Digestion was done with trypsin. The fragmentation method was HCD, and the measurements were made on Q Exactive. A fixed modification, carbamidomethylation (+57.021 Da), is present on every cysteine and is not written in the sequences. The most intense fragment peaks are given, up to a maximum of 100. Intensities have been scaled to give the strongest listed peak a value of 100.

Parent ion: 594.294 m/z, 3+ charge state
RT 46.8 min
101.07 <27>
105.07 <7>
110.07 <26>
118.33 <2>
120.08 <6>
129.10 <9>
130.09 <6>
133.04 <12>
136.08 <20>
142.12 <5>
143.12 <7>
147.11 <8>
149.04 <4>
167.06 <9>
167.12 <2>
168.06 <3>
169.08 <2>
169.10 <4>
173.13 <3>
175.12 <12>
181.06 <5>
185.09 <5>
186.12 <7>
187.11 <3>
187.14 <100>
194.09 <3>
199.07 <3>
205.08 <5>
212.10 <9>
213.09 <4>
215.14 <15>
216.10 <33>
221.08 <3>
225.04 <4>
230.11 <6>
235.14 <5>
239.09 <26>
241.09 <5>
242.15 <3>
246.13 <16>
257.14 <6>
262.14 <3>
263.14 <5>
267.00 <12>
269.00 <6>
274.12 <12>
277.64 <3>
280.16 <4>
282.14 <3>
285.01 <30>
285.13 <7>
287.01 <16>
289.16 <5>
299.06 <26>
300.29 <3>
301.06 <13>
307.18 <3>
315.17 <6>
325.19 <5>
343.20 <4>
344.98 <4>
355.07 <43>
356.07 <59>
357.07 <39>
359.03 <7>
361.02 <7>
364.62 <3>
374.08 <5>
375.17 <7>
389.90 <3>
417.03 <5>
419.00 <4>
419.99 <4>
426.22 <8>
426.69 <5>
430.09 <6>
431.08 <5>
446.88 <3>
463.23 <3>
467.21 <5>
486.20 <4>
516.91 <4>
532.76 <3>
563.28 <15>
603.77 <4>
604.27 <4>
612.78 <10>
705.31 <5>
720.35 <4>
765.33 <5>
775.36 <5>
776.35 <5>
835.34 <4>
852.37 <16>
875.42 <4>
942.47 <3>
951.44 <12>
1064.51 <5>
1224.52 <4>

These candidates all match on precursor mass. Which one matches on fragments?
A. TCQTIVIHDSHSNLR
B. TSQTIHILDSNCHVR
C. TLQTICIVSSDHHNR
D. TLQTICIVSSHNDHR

Which one? C, TLQTICIVSSDHHNR. Per candidate, the matched b and y ions number 2 for A, 1 for B, 14 for C and 10 for D.

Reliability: 0.99
Labelled peaks: {"Q immonium": 101.07, "H immonium": 110.07, "C(cam) immonium": 133.04, "y1": 175.12, "a2": 187.14, "b2": 215.14, "y4^2": 282.14, "y2": 289.16, "b3-H2O": 325.19, "b3": 343.20, "int. TIC": 375.17, "y3": 426.22, "y7^2": 426.69, "y8-H2O^2": 467.21, "y9^2": 532.76, "y4": 563.28, "y10-H2O^2": 603.77, "y10-NH3^2": 604.27, "y10^2": 612.78, "y6": 765.33, "y13-NH3^2": 775.36, "y7-NH3": 835.34, "y7": 852.37, "y8": 951.44, "y9": 1064.51}